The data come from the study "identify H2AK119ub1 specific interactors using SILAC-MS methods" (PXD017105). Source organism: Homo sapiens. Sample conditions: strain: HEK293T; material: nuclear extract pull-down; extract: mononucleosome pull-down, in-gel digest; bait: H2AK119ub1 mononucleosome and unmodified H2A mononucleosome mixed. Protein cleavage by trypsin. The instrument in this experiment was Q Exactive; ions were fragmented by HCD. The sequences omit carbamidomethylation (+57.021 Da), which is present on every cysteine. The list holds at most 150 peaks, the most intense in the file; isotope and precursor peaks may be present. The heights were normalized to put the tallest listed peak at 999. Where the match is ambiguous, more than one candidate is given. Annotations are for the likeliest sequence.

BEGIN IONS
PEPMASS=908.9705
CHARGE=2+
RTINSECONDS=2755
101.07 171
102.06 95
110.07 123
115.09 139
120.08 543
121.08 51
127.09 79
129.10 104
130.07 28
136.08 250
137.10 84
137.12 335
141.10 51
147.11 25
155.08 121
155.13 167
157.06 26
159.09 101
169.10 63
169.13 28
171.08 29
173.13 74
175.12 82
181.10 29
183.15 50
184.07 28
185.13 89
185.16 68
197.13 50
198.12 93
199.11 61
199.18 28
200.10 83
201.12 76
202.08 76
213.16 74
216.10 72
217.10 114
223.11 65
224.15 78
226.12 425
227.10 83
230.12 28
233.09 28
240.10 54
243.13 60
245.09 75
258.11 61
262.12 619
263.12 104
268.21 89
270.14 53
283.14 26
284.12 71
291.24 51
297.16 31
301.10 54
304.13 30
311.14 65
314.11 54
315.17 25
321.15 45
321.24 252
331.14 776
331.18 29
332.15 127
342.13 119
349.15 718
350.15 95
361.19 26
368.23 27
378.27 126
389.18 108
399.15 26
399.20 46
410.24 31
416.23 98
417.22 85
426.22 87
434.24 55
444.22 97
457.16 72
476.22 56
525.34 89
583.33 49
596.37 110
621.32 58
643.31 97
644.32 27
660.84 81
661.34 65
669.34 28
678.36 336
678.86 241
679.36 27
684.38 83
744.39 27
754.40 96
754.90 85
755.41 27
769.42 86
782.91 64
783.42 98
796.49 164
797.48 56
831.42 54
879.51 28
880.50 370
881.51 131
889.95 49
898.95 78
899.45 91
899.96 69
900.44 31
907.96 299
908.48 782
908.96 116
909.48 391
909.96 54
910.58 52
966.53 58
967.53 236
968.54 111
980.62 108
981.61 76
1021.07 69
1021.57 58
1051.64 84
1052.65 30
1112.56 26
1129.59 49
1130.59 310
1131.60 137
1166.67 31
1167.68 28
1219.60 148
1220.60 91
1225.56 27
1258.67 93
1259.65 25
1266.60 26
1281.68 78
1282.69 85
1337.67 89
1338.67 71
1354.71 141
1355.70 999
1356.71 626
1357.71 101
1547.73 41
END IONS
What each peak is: 101.07 (imm. Q) | 120.08 (imm. F) | 121.08 (imm. F M+1) | 136.08 (imm. Y) | 137.12 (y1-H2O) | 155.13 (y1) | 169.13 (int. PV-CO) | 173.13 (int. SL-CO) | 184.07 (int. NS-H2O) | 197.13 (int. PV) | 198.12 (int. PQ-CO) | 201.12 (int. SL) | 202.08 (int. NS) | 226.12 (int. PQ) | 245.09 (b2-NH3) | 262.12 (b2) | 263.12 (b2 M+1) | 297.16 (int. NSL-H2O) | 315.17 (int. NSL) | 321.15 (a3) | 321.24 (y2) | 331.14 (b3-H2O) | 349.15 (b3) | 350.15 (b3 M+1) | 389.18 (int. PQY) | 444.22 (b4-H2O) | 476.22 (int. PQYS) | 583.33 (y4) | 621.32 (y10-NH3^2+) | 669.34 (b6-H2O) | 678.36 (y11^2+) | 678.86 (y11^2+ M+1) | 679.36 (y11^2+ M+2) | 684.38 (y5) | 880.50 (y7) | 967.53 (y8) | 968.54 (y8 M+1) | 1130.59 (y9) | 1131.60 (y9 M+1) | 1355.70 (y11) | 1356.71 (y11 M+1) | 1357.71 (y11 M+2)
Candidates, best first:
* FNSLPQYSPVTFDR(+10.01)K(+8.01) 99%
Modified residues: a heavy SILAC label on R14 and a heavy SILAC label on K15 | Formula: C71[13C]12H123N15[15N]6O24 | Calculated monoisotopic mass: 1815.9275 Da | Precursor mass error: -0.6 ppm | Bond coverage: 10 of 14 | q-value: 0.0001 | Source protein: HMG box transcription factor BBX (BBX, Q8WY36) | Organism: Homo sapiens | Neutral mass: 1815.926 Da